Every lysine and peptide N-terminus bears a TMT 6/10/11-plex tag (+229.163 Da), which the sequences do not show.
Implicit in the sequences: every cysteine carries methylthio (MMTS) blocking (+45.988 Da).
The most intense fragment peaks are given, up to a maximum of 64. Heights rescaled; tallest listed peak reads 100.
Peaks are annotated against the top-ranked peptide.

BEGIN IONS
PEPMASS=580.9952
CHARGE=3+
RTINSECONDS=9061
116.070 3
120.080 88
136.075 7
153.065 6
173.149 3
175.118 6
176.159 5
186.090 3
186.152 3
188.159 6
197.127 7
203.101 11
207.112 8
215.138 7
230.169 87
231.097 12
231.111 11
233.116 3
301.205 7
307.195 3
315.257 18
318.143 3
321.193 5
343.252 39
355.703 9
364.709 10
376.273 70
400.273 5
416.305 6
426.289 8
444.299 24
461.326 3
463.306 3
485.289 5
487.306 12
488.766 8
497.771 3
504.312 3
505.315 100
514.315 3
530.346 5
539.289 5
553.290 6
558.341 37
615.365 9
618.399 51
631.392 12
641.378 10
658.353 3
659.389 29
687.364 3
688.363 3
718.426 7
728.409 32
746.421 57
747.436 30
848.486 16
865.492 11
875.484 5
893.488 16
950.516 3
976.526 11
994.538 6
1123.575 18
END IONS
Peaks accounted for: 376.273 is y1 +K | 505.315 is y2 +E | 618.399 is y3 +I | 747.436 is y4 +E | 848.486 is y5 +T | 343.252 is b1 +L | 444.299 is b2 +T | 558.341 is b3 +N | 659.389 is b4 +T | 746.421 is b5 +S | 893.488 is b6 +F | 994.538 is b7 +T | 1123.575 is b8 +E | 487.306 is y2-H2O | 426.289 is b2-H2O | 641.378 is b4-H2O | 728.409 is b5-H2O | 875.484 is b6-H2O | 976.526 is b7-H2O | 315.257 is a1 | 416.305 is a2 | 530.346 is a3 | 631.392 is a4 | 718.426 is a5 | 865.492 is a6 | 203.101 is int TE-CO | 231.097 is int TE | 120.080 is Imm-F | 230.169 is intact tag
Possible peptides:
1. LTNTSFTEIEK - 99%
Calculated monoisotopic mass: 1739.9711 Da
Error: -4.2 ppm
Bonds covered: 10 of 10
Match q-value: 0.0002
Order taken from the database: none

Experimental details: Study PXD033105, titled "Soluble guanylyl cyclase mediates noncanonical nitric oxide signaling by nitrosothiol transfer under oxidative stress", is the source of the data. Species listed for the study: Mus musculus and Rattus norvegicus. The protein sample was treated with trypsin for digestion. Acquired on Q Exactive HF.